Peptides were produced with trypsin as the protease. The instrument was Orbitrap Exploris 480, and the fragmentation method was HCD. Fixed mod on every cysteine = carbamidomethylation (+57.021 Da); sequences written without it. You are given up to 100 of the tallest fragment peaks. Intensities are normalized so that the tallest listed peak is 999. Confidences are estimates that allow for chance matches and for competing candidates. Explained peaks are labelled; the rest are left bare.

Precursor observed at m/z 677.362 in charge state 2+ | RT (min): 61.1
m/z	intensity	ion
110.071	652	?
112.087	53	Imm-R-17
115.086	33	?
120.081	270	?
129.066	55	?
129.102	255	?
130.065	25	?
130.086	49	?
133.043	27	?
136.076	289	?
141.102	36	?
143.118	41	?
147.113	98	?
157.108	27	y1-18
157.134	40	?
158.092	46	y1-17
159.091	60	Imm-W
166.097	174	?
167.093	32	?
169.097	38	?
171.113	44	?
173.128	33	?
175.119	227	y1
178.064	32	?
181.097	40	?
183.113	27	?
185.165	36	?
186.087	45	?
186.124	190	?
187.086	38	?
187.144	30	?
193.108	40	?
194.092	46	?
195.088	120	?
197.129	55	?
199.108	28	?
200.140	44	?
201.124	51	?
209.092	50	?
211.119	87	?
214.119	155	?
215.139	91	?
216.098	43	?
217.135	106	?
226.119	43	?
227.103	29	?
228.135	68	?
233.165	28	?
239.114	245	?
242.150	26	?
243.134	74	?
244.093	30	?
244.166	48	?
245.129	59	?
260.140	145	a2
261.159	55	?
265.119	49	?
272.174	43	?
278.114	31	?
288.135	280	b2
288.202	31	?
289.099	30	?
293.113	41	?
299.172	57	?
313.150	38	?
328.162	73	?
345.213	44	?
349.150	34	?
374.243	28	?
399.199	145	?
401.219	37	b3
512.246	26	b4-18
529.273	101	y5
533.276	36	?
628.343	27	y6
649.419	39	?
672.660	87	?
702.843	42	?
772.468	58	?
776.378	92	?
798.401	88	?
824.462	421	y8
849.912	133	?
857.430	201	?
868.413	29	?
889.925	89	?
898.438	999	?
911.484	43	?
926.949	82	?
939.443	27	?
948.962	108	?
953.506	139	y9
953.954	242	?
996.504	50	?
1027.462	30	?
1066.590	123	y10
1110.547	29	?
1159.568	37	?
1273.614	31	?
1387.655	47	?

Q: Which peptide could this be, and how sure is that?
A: TWIEPVVPGAER (confident)

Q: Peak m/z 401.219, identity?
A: The ion b3 gives the peak at m/z 401.219; it corresponds to the first 3 residues (TWI), charge 1+.

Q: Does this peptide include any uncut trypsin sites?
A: No, none.

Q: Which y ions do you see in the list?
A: y1, y5, y6, y8, y9 and y10.

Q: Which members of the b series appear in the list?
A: b2 and b3.